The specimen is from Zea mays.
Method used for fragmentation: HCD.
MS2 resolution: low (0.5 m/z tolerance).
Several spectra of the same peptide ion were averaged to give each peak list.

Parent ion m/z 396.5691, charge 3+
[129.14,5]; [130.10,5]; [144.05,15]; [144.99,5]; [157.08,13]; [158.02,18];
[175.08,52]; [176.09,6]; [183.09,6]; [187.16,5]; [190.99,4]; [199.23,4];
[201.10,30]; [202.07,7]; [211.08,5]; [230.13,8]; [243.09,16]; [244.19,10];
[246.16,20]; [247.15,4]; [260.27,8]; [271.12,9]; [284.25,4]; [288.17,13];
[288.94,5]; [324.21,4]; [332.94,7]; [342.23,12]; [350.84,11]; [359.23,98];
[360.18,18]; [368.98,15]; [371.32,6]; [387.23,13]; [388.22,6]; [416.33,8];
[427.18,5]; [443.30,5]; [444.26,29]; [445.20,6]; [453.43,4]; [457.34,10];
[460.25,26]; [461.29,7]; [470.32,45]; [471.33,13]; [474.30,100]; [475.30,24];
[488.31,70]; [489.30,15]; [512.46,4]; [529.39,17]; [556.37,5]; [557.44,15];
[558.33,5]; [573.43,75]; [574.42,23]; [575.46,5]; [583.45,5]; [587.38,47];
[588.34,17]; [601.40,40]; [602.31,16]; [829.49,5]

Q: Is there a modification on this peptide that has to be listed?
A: No, there is none to report.

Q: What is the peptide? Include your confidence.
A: RMVTIIDLAR, 99%

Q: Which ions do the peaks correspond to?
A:
y(1): 175.08
y(2): 246.16
y(3): 359.23
y(4): 474.30
y(5): 587.38
y(6)^2: 350.84
b(2): 288.17
b(3): 387.23
b(4): 488.31
b(5): 601.40
b(7): 829.49
y(1)-H2O: 157.08
y(4)-NH3: 457.34
b(2)-NH3: 271.12
b(4)-H2O: 470.32
a(1): 129.14
a(2): 260.27
y(3) M+1: 360.18
b(4)-H2O M+1: 471.33
y(4) M+1: 475.30
b(4) M+1: 489.30
y(5) M+1: 588.34
b(5) M+1: 602.31

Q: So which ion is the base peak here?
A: m/z: 474.30 | Ion: y(4) | Description: the last 4 residues (DLAR), charge 1+

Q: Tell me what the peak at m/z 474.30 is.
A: You are looking at y(4) at m/z 474.30, which corresponds to the last 4 residues (DLAR), charge 1+.